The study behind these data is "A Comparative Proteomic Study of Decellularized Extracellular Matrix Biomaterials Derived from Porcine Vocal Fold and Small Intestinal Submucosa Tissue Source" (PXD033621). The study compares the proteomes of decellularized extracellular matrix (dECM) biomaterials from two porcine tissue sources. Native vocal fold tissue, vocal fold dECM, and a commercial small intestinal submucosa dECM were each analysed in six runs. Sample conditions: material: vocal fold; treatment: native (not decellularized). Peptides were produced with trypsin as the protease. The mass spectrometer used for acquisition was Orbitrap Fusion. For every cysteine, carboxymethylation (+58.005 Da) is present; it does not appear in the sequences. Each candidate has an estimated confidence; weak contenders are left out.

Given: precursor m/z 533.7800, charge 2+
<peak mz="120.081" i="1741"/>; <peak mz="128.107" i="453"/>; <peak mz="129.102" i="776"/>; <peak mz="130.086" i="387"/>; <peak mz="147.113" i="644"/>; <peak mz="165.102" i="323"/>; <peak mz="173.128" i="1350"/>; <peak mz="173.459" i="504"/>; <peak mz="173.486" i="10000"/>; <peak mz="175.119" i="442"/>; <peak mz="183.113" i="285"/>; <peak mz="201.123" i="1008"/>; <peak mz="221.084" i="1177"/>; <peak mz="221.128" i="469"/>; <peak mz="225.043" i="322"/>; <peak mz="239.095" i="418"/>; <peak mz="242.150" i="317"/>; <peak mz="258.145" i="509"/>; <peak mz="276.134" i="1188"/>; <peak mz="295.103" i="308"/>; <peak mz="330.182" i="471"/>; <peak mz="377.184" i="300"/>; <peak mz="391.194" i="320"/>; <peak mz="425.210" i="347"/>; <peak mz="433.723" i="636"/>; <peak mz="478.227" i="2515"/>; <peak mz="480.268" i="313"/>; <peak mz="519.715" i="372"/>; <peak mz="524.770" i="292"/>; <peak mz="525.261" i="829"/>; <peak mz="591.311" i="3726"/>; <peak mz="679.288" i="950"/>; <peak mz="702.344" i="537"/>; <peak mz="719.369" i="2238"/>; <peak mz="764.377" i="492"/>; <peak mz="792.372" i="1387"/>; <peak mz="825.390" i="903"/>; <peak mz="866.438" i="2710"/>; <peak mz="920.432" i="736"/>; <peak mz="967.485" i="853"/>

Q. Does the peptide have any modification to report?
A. No, there is none to report.

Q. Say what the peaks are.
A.
- y1, 175.119
- y3, 391.194
- y4, 478.227
- y5, 591.311
- y6, 719.369
- y7, 866.438
- y7++, 433.723
- y8, 967.485
- b2, 201.123
- y6-NH3, 702.344
- y7-NH3++, 425.210
- b2-H2O, 183.113
- b3-H2O, 330.182
- a2, 173.128
- p-H2O++, 524.770
- int. QL, 242.150
- int. FQ, 276.134
- int. TFQ, 377.184
- imm(F), 120.081

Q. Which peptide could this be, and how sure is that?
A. VTFQLSSER [99%]

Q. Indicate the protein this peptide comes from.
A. Myosin-13 (MYH13, A0A4X1SGN4), residues 275 to 283; the same sequence is also encoded elsewhere (other genes: 4).

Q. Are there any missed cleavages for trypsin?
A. The peptide contains none.

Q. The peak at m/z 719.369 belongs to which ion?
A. m/z 719.369 is assigned as y6, that is, the last 6 residues (QLSSER), charge 1+.

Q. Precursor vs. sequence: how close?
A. The error is 0.0 ppm, given a calculated m/z of 533.7800.